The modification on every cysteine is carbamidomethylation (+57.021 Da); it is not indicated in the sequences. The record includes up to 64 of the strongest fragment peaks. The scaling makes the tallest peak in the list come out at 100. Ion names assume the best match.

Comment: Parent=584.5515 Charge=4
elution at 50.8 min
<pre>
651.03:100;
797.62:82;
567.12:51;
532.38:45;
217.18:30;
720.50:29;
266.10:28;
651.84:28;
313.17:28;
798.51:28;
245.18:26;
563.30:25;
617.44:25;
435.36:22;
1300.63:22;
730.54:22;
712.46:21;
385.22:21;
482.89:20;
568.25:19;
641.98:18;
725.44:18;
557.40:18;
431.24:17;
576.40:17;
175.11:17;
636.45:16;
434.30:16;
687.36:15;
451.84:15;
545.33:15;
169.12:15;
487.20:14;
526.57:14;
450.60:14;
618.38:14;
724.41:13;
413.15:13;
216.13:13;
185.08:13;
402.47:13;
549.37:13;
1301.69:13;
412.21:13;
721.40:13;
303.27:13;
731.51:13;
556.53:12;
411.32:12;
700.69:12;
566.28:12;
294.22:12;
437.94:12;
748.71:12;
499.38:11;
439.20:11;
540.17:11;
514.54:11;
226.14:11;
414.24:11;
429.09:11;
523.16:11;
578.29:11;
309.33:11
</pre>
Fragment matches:
y1 +R 175.11
y2 +Q 303.27
y3 +K 431.24
y4 +W 617.44
y4^2 309.33
y5 +I 730.54
y10 1300.63
y10^2 651.03
y11^2 +V 700.69
y13^2 +PP 797.62
y13^3 532.38
b11^2 567.12
y5-H2O 712.46
b2-NH3 169.12
b3-NH3 266.10
b4-H2O 412.21
b7-H2O 724.41
b7-NH3 725.44
b4-NH3 or y3-H2O 413.15
y4 isotope 618.38
y5 isotope 731.51
y10 isotope 1301.69
Assignment: QGPFPSKPPVPDNDEIWKQR
Probability correct: 99%
Modified residues: none
Monoisotopic mass: 2334.1757 Da
Intensity explained: 46%

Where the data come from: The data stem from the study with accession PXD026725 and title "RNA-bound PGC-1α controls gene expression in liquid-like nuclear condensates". Sampled organism(s): Mus musculus. Digestion protease: trypsin. Low-resolution MS/MS; allow 0.5 m/z on fragment masses.